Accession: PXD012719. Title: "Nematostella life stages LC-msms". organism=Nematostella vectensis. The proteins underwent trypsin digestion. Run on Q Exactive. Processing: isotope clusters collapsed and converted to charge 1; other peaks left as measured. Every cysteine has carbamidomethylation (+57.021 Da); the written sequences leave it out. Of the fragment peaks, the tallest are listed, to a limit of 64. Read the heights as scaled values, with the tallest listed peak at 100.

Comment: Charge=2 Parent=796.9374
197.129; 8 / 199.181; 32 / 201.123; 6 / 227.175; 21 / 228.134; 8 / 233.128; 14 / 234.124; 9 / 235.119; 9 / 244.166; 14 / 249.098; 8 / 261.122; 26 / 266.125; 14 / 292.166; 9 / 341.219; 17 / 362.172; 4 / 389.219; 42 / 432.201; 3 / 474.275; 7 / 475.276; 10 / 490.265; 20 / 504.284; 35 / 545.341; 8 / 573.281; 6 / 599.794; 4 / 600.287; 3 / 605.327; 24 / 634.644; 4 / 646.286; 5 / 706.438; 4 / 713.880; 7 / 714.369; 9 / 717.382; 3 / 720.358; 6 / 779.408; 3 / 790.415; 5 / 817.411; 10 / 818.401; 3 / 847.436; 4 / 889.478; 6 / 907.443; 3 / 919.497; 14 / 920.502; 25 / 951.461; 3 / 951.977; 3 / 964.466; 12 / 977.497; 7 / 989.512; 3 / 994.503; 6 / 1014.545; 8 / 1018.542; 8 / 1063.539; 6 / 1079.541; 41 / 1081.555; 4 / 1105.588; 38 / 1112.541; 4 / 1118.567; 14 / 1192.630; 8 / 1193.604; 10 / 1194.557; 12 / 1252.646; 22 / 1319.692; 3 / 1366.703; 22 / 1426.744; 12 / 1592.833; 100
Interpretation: ILNFSSNLVTPYKP (very high)
Intensity explained: 36% | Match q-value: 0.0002 | Order not shown by the fragments: S5-L8, P11-Y12, K13-P14
Marked peaks:
199.181	a2+
227.175	b2+
244.166	y2+
341.219	b3+
362.172	internal TPY
389.219	y3-H2O+
490.265	internal TPYK
504.284	y4+
605.327	y5+
889.478	b8+
1105.588	y10+
1252.646	y11+
1366.703	y12+